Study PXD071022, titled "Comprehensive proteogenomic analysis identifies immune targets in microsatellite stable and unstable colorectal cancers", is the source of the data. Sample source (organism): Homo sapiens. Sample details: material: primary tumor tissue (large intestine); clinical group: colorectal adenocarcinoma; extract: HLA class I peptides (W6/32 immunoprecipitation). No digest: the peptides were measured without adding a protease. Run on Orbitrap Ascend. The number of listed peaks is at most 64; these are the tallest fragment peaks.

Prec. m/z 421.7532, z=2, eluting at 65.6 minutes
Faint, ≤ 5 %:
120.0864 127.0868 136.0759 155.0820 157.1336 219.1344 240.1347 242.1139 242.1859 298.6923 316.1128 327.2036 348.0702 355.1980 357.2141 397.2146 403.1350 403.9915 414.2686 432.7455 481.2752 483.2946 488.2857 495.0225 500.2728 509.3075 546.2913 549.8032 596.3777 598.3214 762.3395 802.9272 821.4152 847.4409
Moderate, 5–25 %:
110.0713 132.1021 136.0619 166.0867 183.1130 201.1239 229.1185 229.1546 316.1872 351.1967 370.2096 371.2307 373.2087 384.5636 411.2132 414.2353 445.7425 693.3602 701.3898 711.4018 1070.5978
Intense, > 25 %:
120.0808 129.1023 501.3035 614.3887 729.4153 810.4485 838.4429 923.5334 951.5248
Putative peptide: IDIKGPSL
Assignment confidence: confident, 99%
Mods: none
Monoisotopic mass: 841.4909 Da
Error: +1.1 ppm
Intensity explained: 42%
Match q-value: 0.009
Protein's organism: Homo sapiens
Order not shown by the fragments: none
Fragment assignments: 729.4153 = y7; 614.3887 = y6; 501.3035 = y5; 201.1239 = a2; 373.2087 = y4; 229.1185 = b2; 711.4018 = b7; 132.1021 = y1; 414.2353 = int(DIKG); 316.1872 = y3; 370.2096 = int(KGPS); 355.1980 = y4-H2O; 596.3777 = y6-H2O; 242.1139 = int(GPS); 357.2141 = int(DIK); 219.1344 = y2; 509.3075 = b5-H2O; 483.2946 = y5-H2O; 298.6923 = y6-H2O 2+